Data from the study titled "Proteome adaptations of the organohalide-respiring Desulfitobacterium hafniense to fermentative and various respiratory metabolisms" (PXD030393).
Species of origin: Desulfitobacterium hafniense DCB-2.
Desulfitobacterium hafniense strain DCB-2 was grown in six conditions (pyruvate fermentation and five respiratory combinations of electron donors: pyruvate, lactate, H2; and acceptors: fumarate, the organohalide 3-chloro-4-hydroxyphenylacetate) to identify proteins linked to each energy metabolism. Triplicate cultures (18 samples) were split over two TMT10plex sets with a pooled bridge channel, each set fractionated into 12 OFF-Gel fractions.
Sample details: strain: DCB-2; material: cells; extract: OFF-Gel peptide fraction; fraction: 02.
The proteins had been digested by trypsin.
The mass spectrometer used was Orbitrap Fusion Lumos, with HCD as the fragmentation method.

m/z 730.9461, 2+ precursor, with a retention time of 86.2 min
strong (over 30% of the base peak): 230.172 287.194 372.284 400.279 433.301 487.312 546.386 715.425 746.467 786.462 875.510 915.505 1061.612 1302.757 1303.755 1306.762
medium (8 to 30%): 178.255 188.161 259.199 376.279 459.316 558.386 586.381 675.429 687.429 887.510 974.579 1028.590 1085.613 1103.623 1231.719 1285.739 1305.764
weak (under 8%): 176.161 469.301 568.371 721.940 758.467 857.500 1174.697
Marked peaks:
tag ion	230.172
b7	915.505
b5	715.425
b3	487.312
b1	287.194
y2	433.301
a2	372.284
y5	746.467
b6	786.462
y8	1061.612
b2	400.279
y3	546.386
y6	875.510
y1	376.279
b4	586.381
b8	1028.590
a4	558.386
y4	675.429
a7	887.510
a5	687.429
y7	974.579
b9	1085.613
a1	259.199
a3	459.316
p-H2O 2+	721.940
b4-H2O	568.371
y6-H2O	857.500
y9	1174.697
b3-H2O	469.301
a6	758.467
Leading candidate: (tmt)-GISVEAELGK(tmt) [99%]
Molecular formula: C59[13C]8H115N13[15N]2O20; Calculated monoisotopic mass: 1459.8652 Da; Precursor mass error: +8.5 ppm; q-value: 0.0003; From protein: Fructose-1,6-bisphosphate aldolase, class II (Dhaf_4839, B8FZ82); Precursor neutral mass: 1459.878 Da